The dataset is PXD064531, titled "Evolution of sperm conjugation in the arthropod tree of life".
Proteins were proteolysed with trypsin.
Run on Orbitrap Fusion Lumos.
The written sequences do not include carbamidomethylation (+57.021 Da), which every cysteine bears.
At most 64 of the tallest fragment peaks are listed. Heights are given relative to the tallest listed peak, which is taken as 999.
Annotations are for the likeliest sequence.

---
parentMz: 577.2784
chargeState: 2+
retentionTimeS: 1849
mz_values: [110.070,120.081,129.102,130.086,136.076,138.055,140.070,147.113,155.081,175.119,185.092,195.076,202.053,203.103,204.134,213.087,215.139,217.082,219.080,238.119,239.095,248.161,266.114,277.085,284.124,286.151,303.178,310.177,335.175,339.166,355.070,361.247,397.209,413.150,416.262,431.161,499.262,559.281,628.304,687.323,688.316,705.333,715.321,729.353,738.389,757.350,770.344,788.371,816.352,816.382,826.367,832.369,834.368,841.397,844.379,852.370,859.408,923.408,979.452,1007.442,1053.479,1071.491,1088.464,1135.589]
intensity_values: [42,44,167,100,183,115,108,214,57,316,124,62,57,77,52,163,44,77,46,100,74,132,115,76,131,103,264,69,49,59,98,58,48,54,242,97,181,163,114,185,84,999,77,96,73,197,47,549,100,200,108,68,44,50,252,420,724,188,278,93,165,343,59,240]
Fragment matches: 147.113 is y1 +K | 310.177 is y2 +Y | 397.209 is y3 +S | 499.262 is b5 | 628.304 is b6 +E | 757.350 is b7 +E | 844.379 is b8 +S | 1007.442 is b9 +Y | 129.102 is y1-18 | 130.086 is y1-17 | 923.408 is y8-17 | 826.367 is b8-18 | 729.353 is a7 | 816.382 is a8 | 979.452 is a9 | 136.076 is imm(Y)
Proposed sequence: RGGIDEESYK
Reliability: 0.99
Modifications: none | Theoretical neutral mass: 1152.5411 Da | Mass error: +1.0 ppm | Explained intensity: 25% | Bond coverage: 5 of 9 | Protein match: Ketoreductase domain-containing protein (g.18729, A0A1B6GU46)